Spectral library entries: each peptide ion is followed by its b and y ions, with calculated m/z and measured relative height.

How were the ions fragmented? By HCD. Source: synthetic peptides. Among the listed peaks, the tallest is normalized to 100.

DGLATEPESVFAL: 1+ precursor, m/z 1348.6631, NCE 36
173.056   3 [b2]
203.139   5 [y2]
286.140   100 [b3]
350.207   15 [y3]
357.177   55 [b4]
449.276   3 [y4]
458.225   31 [b5]
536.308   4 [y5]
587.267   55 [b6]
684.320   4 [b7]
762.403   79 [y7]
813.362   7 [b8]
891.446   3 [y8]
900.395   11 [b9]
999.463   7 [b10]
1146.531   3 [b11]

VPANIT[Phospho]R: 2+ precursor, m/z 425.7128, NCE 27
175.119   12 [y1]
197.128   32 [b2]
268.166   6 [b3]
356.133   2 [y2]
376.179   100 [y6^2]
382.208   4 [b4]
469.217   2 [y3]
495.293   2 [b5]
583.260   12 [y4]
751.350   34 [y6]

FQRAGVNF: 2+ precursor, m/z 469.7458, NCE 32
166.086   75 [y1]
276.134   13 [b2]
280.129   22 [y2]
387.206   7 [b7^2]
432.235   22 [b3]
503.272   7 [b4]
560.294   50 [b5]
659.362   100 [b6]
663.357   35 [y6]
773.405   95 [b7]
791.416   23 [y7]

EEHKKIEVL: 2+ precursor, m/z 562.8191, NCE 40
132.102   99 [y1]
231.170   93 [y2]
259.092   9 [b2]
360.213   77 [y3]
383.216   13 [b6^2]
396.151   100 [b3]
433.777   59 [y7^2]
447.738   20 [b7^2]
497.272   26 [b8^2]
524.246   64 [b4]
601.392   29 [y5]
652.341   37 [b5]
765.425   39 [b6]
894.468   59 [b7]

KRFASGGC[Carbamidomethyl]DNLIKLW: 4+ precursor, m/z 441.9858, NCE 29
205.097   30 [y1]
280.184   5 [y4^2]
285.203   2 [b2]
288.810   2 [b8^3]
318.181   30 [y2]
324.185   3 [b6^2]
336.726   8 [y5^2]
352.696   21 [b7^2]
402.861   6 [b11^3]
432.711   49 [b8^2]
446.276   78 [y3]
490.224   95 [b9^2]
503.309   6 [b4]
520.949   2 [b14^3]
547.246   100 [b10^2]
559.360   72 [y4]
603.788   19 [b11^2]
647.362   3 [b6]
660.330   7 [b12^2]
672.444   8 [y5]
704.384   10 [b7]
979.441   6 [b9]
1093.484   2 [b10]

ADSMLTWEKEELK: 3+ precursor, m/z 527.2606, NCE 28
147.113   7 [y1]
187.071   29 [b2]
260.197   13 [y2]
274.103   6 [b3]
389.239   2 [y3]
481.253   8 [y7^2]
518.282   3 [y4]
531.777   25 [y8^2]
588.319   48 [y9^2]
646.377   5 [y5]
653.839   19 [y10^2]
697.355   100 [y11^2]
754.869   39 [y12^2]
775.420   8 [y6]
961.499   10 [y7]
1062.547   12 [y8]
1175.631   4 [y9]

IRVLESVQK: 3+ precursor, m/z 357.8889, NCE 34
147.113   78 [y1]
270.192   100 [b2]
275.171   33 [y2]
369.261   83 [b3]
374.240   16 [y3]
461.272   35 [y4]
479.788   3 [y8^2]
482.345   57 [b4]
590.314   14 [y5]
611.388   17 [b5]
698.420   7 [b6]

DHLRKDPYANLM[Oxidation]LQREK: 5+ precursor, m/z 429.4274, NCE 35
147.113   100 [y1]
253.093   94 [b2]
255.805   22 [b6^3]
276.155   10 [y2]
280.661   4 [y4^2]
288.156   6 [b7^3]
311.844   10 [y7^3]
325.690   24 [b5^2]
337.203   55 [y5^2]
366.177   20 [b3]
383.204   67 [b6^2]
410.721   61 [y6^2]
431.730   29 [b7^2]
432.257   31 [y3]
460.243   4 [y11^3]
467.263   51 [y7^2]
513.262   22 [b8^2]
524.284   35 [y8^2]
548.780   24 [b9^2]
559.803   20 [y9^2]
560.315   61 [y4]
605.802   12 [b10^2]
650.373   8 [b5]
662.344   4 [b11^2]
673.399   47 [y5]
765.400   12 [b6]
820.435   12 [y6]

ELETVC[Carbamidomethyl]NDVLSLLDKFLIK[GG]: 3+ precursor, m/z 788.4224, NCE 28
243.134   19 [b2]
261.156   100 [y1]
372.177   10 [b3]
374.240   47 [y2]
473.224   6 [b4]
487.324   8 [y3]
552.345   2 [y8^2]
572.293   3 [b5]
595.861   3 [y9^2]
634.392   4 [y4]
652.403   3 [y10^2]
759.451   3 [y12^2]
762.487   7 [y5]
816.472   6 [y13^2]
877.514   20 [y6]
896.487   33 [y14^2]
946.021   13 [y15^2]
961.393   4 [b8]
990.598   20 [y7]
995.514   2 [b17^2]
996.545   17 [y16^2]
1052.056   4 [b18^2]
1060.462   2 [b9]
1061.067   11 [y17^2]
1103.682   8 [y8]
1117.609   3 [y18^2]
1190.714   21 [y9]
1303.798   14 [y10]
1402.867   2 [y11]

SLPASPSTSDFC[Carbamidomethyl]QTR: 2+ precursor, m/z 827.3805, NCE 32
175.119   4 [y1]
201.123   6 [b2]
276.167   4 [y2]
298.176   5 [b3]
369.213   3 [b4]
404.225   3 [y3]
456.245   3 [b5]
564.256   6 [y4]
599.761   33 [y10^2]
643.278   24 [y11^2]
711.324   19 [y5]
727.322   54 [y13^2]
826.351   10 [y6]
913.383   15 [y7]
1014.431   14 [y8]
1101.463   16 [y9]
1198.516   100 [y10]
1285.548   30 [y11]
1356.585   14 [y12]
1453.638   12 [y13]

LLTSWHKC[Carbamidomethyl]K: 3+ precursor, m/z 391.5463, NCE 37
147.113   21 [y1]
227.175   11 [b2]
286.652   15 [y4^2]
307.143   100 [y2]
379.692   18 [y5^2]
423.208   18 [y6^2]
435.238   59 [y3]
473.732   13 [y7^2]
530.274   3 [y8^2]
572.297   76 [y4]
758.377   19 [y5]
845.409   20 [y6]
946.456   10 [y7]